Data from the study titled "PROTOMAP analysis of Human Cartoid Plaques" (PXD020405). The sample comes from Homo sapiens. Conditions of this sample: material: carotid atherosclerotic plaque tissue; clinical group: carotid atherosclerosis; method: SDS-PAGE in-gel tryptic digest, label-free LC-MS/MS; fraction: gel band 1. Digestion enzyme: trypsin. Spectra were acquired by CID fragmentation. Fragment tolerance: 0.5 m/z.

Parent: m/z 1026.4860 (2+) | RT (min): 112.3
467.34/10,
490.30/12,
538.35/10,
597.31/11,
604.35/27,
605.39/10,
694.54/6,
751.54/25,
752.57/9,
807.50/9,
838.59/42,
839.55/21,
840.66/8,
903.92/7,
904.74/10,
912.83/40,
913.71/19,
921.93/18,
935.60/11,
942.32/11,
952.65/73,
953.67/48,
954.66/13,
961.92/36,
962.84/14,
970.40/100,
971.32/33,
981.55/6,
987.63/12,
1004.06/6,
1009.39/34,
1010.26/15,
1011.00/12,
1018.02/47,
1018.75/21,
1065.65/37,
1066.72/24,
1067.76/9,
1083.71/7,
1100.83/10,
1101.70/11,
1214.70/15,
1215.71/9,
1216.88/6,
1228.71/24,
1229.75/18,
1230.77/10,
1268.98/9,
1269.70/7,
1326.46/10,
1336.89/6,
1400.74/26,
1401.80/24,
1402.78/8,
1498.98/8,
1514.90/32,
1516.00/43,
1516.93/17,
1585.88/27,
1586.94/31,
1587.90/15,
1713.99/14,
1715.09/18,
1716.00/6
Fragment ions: y3 at 490.30, y4 at 604.35, y5 at 751.54, y6 at 838.59, y7 at 952.65, y8 at 1065.65, y9 at 1228.71, y10 at 1400.74, y11 at 1514.90, y12 at 1585.88, y13 at 1713.99, y15^2 at 970.40, b4 at 467.34, b5 at 538.35, b8 at 987.63, b9 at 1100.83, b10 at 1214.70, y7-NH3 at 935.60, b7-NH3 at 807.50, b9-NH3 at 1083.71, y4 isotope at 605.39, y5 isotope at 752.57, y6 isotope at 839.55, y7 isotope at 953.67, y8 isotope at 1066.72, b10 isotope at 1215.71, y9 isotope at 1229.75, y10 isotope at 1401.80, y12 isotope at 1586.94, y13 isotope at 1715.09
Possible identities:
- LPQQAND[Carbamidomethyl]YLNSFNWER (90%)
PTMs: carbamidomethylation on D7; Elemental formula: C91H130N26O29; Explained intensity: 58%; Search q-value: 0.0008; From protein: Apolipoprotein B-100 (APOB, P04114); Protein positions: 2118-2133; Species: Homo sapiens; Neutral mass: 2050.957 Da